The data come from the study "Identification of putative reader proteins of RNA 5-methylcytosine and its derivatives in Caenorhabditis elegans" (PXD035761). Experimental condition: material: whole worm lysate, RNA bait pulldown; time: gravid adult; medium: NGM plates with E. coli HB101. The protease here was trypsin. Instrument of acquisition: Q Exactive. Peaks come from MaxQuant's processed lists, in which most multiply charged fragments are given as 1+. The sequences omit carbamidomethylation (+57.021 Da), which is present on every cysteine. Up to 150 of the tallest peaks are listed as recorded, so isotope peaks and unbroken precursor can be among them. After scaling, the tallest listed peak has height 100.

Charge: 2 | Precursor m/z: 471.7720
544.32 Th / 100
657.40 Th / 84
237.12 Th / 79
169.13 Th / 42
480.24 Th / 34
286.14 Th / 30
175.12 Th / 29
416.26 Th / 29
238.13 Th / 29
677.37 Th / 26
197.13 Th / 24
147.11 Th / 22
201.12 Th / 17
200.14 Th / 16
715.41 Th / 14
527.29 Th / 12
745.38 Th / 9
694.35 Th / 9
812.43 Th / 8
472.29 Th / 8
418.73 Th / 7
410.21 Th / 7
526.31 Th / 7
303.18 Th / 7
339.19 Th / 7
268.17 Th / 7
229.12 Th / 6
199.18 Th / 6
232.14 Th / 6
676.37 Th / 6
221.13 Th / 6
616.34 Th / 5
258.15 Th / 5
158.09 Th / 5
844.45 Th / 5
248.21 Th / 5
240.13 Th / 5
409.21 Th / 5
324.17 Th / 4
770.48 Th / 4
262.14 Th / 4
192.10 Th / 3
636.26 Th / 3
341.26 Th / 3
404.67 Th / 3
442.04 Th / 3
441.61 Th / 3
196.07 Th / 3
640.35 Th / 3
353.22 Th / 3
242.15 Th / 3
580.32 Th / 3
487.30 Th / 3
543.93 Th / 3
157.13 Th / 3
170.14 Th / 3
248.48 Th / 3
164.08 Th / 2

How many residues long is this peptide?
Residue count: 8.

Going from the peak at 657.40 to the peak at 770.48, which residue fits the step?
Taking the difference yields 113.08, in agreement with leucine or isoleucine (L/I), residue mass 113.08.

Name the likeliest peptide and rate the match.
GDIIQIQR, 0.99

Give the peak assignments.
y(4) (544.32), y(5) (657.40), b(3) (286.14), y(1) (175.12), y(3) (416.26), int DI-CO (201.12), y(4)-NH3 (527.29), y(2) (303.18), int DI (229.12), a(3) (258.15), y(1)-NH3 (158.09), y(6) (770.48), int IQ (242.15)